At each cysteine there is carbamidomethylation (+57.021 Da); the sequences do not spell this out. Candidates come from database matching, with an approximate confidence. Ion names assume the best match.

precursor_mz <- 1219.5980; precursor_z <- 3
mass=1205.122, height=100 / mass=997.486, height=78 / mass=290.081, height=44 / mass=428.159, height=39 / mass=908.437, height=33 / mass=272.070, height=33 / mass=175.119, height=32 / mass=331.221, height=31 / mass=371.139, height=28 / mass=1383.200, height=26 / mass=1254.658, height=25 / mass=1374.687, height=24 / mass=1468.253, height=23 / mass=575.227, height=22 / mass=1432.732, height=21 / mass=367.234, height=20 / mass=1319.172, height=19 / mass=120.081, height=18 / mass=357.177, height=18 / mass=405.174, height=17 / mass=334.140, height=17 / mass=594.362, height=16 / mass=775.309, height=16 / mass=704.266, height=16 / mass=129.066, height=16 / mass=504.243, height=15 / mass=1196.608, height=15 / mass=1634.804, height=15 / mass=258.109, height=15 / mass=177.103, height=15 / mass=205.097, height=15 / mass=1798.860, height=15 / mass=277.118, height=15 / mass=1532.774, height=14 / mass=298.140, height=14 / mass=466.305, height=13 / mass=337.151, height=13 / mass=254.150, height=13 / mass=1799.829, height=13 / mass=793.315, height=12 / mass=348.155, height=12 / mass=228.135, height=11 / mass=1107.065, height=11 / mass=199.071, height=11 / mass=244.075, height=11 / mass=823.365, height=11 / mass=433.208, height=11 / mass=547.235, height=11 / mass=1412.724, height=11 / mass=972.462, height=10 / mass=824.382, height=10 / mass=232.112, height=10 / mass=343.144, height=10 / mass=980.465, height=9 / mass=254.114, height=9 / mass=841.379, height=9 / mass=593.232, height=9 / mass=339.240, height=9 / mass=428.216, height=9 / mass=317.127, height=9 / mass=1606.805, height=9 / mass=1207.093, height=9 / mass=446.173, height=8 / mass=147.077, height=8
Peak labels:
120.081 imm. F
175.119 y1
177.103 internal GF-CO
205.097 internal GF
228.135 internal VQ
254.150 internal PVG
258.109 internal QE
272.070 b2-H2O
277.118 internal FE
290.081 b2
317.127 internal CVG
331.221 y2
334.140 internal GFE
348.155 internal FEA
357.177 internal VQE
367.234 internal PVGL
371.139 b3-H2O
405.174 internal GFEA
428.159 b4-H2O
428.216 internal EAVQ
433.208 internal VGFE
446.173 b4
466.305 internal PVGLV
575.227 b5-H2O
593.232 b5
594.362 internal PVGLVQ
704.266 b6-H2O
775.309 b7-H2O
793.315 b7
824.382 y13²⁺
908.437 y15²⁺
972.462 y16²⁺
980.465 y7-NH3
997.486 y7
1107.065 y19²⁺
1196.608 y21-NH3²⁺
1205.122 y21²⁺
1254.658 y22²⁺
1319.172 y23²⁺
1374.687 y24-NH3²⁺
1383.200 y24²⁺
1432.732 y25²⁺
1468.253 y26²⁺
1532.774 y27²⁺
1634.804 y29²⁺
1798.860 y15-NH3
Top hit: ECVGFEAVQEVPVGLVQPASATLYDYYNPERR (99%)
Mods: only the fixed ones
Calculated monoisotopic mass: 3655.7617 Da
Precursor mass error: +2.9 ppm
Explained intensity: 83%
Measured neutral mass: 3655.772 Da
Stretches of unproven order: E1-C2, P12-V13, G14-V16, P18-A19, S20-D25, Y26-E30

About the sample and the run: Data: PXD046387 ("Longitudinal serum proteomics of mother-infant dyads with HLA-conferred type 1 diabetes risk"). The sample originates from Homo sapiens. Conditions of this sample: material: serum; clinical group: HLA-conferred type 1 diabetes risk; time: time of delivery. Proteins were digested with trypsin. MS/MS on Q Exactive HF, fragmentation by HCD.